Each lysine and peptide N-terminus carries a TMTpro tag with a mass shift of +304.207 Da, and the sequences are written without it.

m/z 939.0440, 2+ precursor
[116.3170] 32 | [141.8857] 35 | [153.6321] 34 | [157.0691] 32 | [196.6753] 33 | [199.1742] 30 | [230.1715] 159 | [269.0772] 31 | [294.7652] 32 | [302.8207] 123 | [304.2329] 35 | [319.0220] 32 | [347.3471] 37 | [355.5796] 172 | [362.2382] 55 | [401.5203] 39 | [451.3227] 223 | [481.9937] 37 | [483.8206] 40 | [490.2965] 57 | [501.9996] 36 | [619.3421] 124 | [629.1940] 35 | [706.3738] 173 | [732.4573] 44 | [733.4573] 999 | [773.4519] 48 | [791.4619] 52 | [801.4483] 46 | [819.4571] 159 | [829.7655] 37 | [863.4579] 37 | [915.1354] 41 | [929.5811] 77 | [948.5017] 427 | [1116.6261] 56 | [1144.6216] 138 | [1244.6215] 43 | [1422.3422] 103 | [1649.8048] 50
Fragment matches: 362.24: b1 | 451.32: y1 | 490.30: b2 | 619.34: b3 | 706.37: b4 | 733.46: y4 | 791.46: a5 | 801.45: b5-H2O | 819.46: b5 | 929.58: y6 | 948.50: b6 | 1116.63: a8 | 1144.62: b8
Potential peptides:
* GQESIEPVPGQK	high, 99%
Modified residues: only the fixed ones
Calculated monoisotopic mass: 1876.0551 Da
Error: +9.8 ppm
Matched intensity: 65%
Bonds covered: 8 of 11
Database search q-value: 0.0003
Source protein: Translation initiation factor eIF2B subunit gamma (Eif2b3, B1AUN2)
Protein positions: 135-146
Organism: Mus musculus
Order not fixed by the main ion series: P7-V8, P9-Q11

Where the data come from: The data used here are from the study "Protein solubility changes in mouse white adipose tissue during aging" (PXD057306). The sample under study is from Mus musculus. Tissue fractions run on short SDS gels, in-gel trypsin digestion, 18-plex TMT labeling, pooling, basic pH reverse phase fractionation; nano C18 90 min gradient, Q Exactive HF data-dependent HCD MS/MS. The sample: run type: fraction series; material: white adipose tissue; fraction: basic pH reverse phase fraction 19. Digest: trypsin. Run on Q Exactive HF, fragmented with HCD.